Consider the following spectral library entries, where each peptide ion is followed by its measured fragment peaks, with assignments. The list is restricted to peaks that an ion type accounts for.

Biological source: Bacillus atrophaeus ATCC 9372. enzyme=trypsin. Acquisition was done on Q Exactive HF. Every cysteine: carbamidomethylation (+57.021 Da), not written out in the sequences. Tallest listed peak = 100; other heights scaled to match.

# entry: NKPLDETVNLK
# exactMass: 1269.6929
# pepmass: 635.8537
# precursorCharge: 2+
129.102=75.98 [y1-H2O], 130.086=1.71 [y1-NH3], 147.113=5.56 [y1], 183.150=6.94 [int PL-CO], 211.144=4.30 [int PL], 225.134=11.52 [b2-H2O], 226.118=48.19 [b2-NH3], 243.145=17.33 [b2], 260.195=3.18 [y2], 326.170=4.70 [int PLD],
357.212=3.26 [y3-NH3], 374.238=7.93 [y3], 455.212=4.82 [int PLDE], 473.310=2.86 [y4], 514.782=14.55 [y9^2], 556.261=2.86 [int PLDET], 574.353=5.83 [y5], 578.830=5.19 [y10^2], 627.338=5.68 [p-NH3^2], 655.322=3.98 [int PLDETV],
703.394=7.09 [y6], 818.422=13.77 [y7], 931.509=7.46 [y8], 1010.541=4.11 [y9-H2O], 1028.560=100.00 [y9]
Certainty: near certain

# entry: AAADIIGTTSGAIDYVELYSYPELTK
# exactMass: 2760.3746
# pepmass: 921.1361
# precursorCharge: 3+
201.122=11.72 [int DI-CO], 214.118=10.84 [b3], 215.138=14.82 [int LT], 227.102=14.65 [int PE], 229.117=15.50 [int DI], 248.159=16.55 [y2], 258.107=10.32 [int AAD], 329.144=35.06 [b4], 340.187=10.84 [int PEL], 361.243=16.29 [y3],
371.191=13.71 [int AADI], 414.231=16.07 [a5], 442.228=47.82 [b5], 477.198=14.33 [int SYPE], 555.316=22.52 [b6], 587.339=100.00 [y5], 750.404=54.09 [y6], 814.417=10.92 [b9], 837.435=82.79 [y7], 901.453=10.25 [b10],
1000.496=98.83 [y8], 1011.503=13.65 [b12-H2O], 1029.509=17.32 [b12], 1113.578=35.10 [y9], 1242.626=45.52 [y10], 1257.629=28.54 [b14], 1341.679=16.23 [y11]
Certainty: near certain

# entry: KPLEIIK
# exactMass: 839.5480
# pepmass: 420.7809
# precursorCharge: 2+
70.066=7.59 [imm P], 84.045=3.17 [imm E-H2O], 84.081=100.00 [imm K-NH3], 86.097=32.40 [imm L/I], 101.107=5.95 [a1], 129.102=36.01 [y1-H2O], 130.086=15.75 [y1-NH3], 147.112=19.59 [y1], 226.154=2.43 [b2], 260.195=4.31 [y2],
340.187=11.77 [int PLE], 356.733=4.70 [y6^2], 373.277=2.21 [y3], 412.266=8.25 [p-NH3^2], 453.268=11.10 [int PLEI], 502.324=3.20 [y4], 581.363=3.39 [b5], 615.406=3.83 [y5], 712.459=10.68 [y6]
Certainty: near certain

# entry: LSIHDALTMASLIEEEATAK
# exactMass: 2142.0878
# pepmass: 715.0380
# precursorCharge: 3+
173.091=6.89 [int AT], 173.128=14.60 [a2], 199.180=16.75 [int LI-CO], 201.086=8.69 [int EA], 201.122=11.61 [b2], 215.138=8.81 [int LT], 218.149=12.15 [y2], 227.174=9.80 [int LI], 243.132=9.72 [int IE], 259.092=6.46 [int EE],
319.196=19.84 [y3], 390.233=16.75 [y4], 482.743=7.13 [b9-H2O^2], 519.277=19.24 [y5], 561.782=20.95 [b11-H2O^2], 566.285=6.43 [b5], 570.787=10.46 [b11^2], 618.322=6.15 [b12-H2O^2], 637.324=14.92 [b6], 648.316=34.45 [y6],
750.418=21.14 [b7], 759.348=14.45 [y7-H2O], 777.359=100.00 [y7], 833.446=38.11 [b8-H2O], 851.459=38.82 [b8], 890.444=82.28 [y8], 964.488=17.94 [b9-H2O], 982.495=14.92 [b9], 1003.521=12.29 [y9], 1053.529=16.97 [b10],
1090.564=21.14 [y10], 1122.560=38.75 [b11-H2O], 1140.567=14.27 [b11], 1161.588=11.59 [y11], 1235.626=13.60 [b12-H2O]
Certainty: near certain